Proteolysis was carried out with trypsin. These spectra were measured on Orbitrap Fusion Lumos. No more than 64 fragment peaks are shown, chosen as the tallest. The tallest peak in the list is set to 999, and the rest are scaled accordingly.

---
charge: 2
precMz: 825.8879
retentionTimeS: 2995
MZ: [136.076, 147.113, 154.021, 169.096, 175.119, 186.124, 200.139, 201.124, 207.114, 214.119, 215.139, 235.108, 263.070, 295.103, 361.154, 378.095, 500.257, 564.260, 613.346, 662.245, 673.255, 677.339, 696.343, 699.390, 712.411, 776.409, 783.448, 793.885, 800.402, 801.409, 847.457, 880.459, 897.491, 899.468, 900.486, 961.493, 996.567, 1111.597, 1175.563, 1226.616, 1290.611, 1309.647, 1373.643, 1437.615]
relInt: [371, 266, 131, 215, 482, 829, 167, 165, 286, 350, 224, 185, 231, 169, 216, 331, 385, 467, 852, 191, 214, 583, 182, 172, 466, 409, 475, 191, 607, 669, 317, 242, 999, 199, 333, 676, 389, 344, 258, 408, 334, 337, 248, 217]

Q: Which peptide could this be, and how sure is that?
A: NVM[+15.9949]DDVNAVLNQM[+15.9949]R (99%)

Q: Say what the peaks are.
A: 175.119 = y1, 564.260 = y4, 677.339 = y5, 776.409 = y6, 847.457 = y7, 961.493 = y8, 1290.611 = y11, 214.119 = b2, 361.154 = b3, 500.257 = y4-CH4SO, 613.346 = y5-CH4SO, 712.411 = y6-CH4SO, 783.448 = y7-CH4SO, 897.491 = y8-CH4SO, 1226.616 = y11-CH4SO, 1373.643 = y12-CH4SO, 673.255 = b6-NH3, 186.124 = a2, 793.885 = parent-CH4SO++, 378.095 = int(M[+15.9949]DD)

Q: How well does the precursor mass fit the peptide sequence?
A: The calculated m/z equals 825.8823; accordingly, the error equals +6.7 ppm.

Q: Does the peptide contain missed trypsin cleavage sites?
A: No, none.

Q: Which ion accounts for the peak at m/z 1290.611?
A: The peak at m/z 1290.611 is y11: the last 11 residues (DDVNAVLNQMR), charge 1+.

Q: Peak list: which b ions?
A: b2 and b3.